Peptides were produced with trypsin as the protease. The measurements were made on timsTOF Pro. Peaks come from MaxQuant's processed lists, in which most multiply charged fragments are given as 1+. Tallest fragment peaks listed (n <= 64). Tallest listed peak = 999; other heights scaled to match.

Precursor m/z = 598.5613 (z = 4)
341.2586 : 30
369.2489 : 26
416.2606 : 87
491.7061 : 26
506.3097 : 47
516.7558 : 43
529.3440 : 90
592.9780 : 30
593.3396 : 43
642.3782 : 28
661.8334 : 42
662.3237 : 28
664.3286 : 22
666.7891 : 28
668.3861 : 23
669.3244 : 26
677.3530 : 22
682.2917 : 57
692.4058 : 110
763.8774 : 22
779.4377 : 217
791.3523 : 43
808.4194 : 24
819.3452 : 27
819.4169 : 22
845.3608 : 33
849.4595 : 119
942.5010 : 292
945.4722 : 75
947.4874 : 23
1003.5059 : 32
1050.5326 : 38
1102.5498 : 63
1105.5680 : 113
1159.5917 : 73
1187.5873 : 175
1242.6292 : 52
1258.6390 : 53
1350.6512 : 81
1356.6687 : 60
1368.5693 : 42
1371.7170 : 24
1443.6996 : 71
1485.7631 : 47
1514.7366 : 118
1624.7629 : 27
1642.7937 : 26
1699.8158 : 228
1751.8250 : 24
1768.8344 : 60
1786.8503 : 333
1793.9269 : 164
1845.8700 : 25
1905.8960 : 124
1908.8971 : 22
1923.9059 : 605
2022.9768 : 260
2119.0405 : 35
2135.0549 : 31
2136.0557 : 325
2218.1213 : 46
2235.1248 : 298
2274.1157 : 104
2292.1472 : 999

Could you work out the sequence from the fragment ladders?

The precursor at m/z 598.5613 with charge 4+ has a neutral mass of 2390.216 Da.

In the y series, reading runs from the C-terminus and begins at water plus a proton (19.018):
y ion 416.2606: +397.2428 = a stretch that the mass alone does not identify
y ion 529.3440: +113.0834 = L/I
y ion 779.4377: +250.0937 = perhaps S + Y (order unknown)
y ion 942.5010: +163.0633 = Y
y ion 1105.5680: +163.0670 = Y
y ion 1242.6292: +137.0612 = H
y ion 1356.6687: +114.0395 = maybe N, or G + G
y ion 1443.6996: +87.0309 = S
y ion 1514.7366: +71.0370 = A
y ion 1642.7937: +128.0571 = Q
y ion 1786.8503: +144.0566 = perhaps G + S (order unknown)
y ion 1923.9059: +137.0556 = H
y ion 2022.9768: +99.0709 = V
y ion 2136.0557: +113.0789 = L/I
y ion 2235.1248: +99.0691 = V
y ion 2292.1472: +57.0224 = G
Remainder from the last y ion to MH+: 99.08 = V

For the b series, read from the N-terminus and start from a proton (1.007):
b ion 369.2489: +368.2416 = a stretch that the mass alone does not identify
b ion 692.4058: +323.1569 = perhaps H + W (order unknown)
b ion 1699.8158: +1007.4100 = a stretch that the mass alone does not identify

From b 692.4058, y 1786.8503 and the neutral mass: 87.03 = S
From b 692.4058, y 1642.7937 and the neutral mass: 57.03 = G
From b 1699.8158, y 779.4377 and the neutral mass: 87.02 = S
From b 1699.8158, y 529.3440 and the neutral mass: 163.07 = Y

From these steps alone: VGVLVHSGQAS[gap 114.0395]HYYSYL[gap 397.2428]. Read L as L or I.

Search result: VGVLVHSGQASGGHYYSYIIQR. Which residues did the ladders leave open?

GG weighs 114.043, for the gap of 114.0395.
IQR weighs 397.244, for the gap of 397.2428.
Calculated mass 2390.213 Da; observed 2390.216 Da.

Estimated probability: 99%
Fragment ions: 369.2489: b4 | 416.2606: y3 | 529.3440: y4 | 692.4058: b7 | 779.4377: y6 | 942.5010: y7 | 1105.5680: y8 | 1242.6292: y9 | 1356.6687: y11 | 1443.6996: y12 | 1514.7366: y13 | 1642.7937: y14 | 1699.8158: b17 | 1768.8344: y16-H2O | 1786.8503: y16 | 1905.8960: y17-H2O | 1923.9059: y17 | 2022.9768: y18 | 2119.0405: y19-NH3 | 2136.0557: y19 | 2235.1248: y20 | 2292.1472: y21